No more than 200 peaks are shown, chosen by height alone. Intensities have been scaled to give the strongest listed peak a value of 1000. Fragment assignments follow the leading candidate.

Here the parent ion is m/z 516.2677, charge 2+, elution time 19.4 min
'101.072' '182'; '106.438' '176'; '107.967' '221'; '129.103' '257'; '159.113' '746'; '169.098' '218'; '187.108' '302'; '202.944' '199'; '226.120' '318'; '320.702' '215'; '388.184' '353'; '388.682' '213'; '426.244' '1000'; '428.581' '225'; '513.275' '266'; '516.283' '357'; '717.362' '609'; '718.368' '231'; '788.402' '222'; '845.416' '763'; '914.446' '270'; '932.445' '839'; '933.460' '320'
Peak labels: 426.24 (y4) | 932.45 (y10) | 845.42 (y9) | 159.11 (a2) | 717.36 (y7) | 226.12 (b3-H2O) | 187.11 (b2) | 914.45 (y10-H2O) | 513.28 (y5) | 718.37 (y7 isotope) | 788.40 (y8) | 169.10 (b2-H2O)
Peptide call: VSGAGFSPSSK[Label:13C(6)15N(2)]
Reliability: almost certain, 99%
Lower-ranked matches: -
Calculated mass: 1030.5175 Da
Bond coverage: 6 of 10
Source protein: 182 kDa tankyrase-1-binding protein (TNKS1BP1, Q9C0C2)
Protein's organism: Homo sapiens
Residues whose order the peaks leave open: G5-F6, P8-K11

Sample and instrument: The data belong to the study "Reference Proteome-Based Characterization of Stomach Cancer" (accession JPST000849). This one is from Homo sapiens. Sample details: strain: MKN-74; material: cells; health: stomach cancer; fraction: fraction 7. The digestion used trypsin. MS2 spectra: HCD, acquired on Q Exactive.